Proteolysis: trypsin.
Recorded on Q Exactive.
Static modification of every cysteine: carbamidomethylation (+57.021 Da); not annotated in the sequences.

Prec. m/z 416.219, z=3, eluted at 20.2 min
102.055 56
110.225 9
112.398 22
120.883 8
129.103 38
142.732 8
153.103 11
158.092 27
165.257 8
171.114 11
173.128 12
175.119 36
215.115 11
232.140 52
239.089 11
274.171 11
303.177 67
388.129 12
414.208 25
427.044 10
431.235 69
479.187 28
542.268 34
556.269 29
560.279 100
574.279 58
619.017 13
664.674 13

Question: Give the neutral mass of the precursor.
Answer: It is 1245.635 Da, since (m/z − 1.00728) × 3 gives that value.

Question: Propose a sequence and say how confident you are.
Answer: KAAESSIEQAGR
Confidence in the match: 99%

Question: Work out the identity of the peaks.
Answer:
  560.279 y5
  431.235 y4
  303.177 y3
  574.279 b6
  102.055 imm E
  232.140 y2
  175.119 y1
  542.268 y5-18
  556.269 b6-18
  158.092 y1-17
  414.208 y4-17
  215.115 y2-17

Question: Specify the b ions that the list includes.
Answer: b6.

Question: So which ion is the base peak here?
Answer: The identity of the m/z 560.279 peak is y5: the last 5 residues (EQAGR), charge 1+.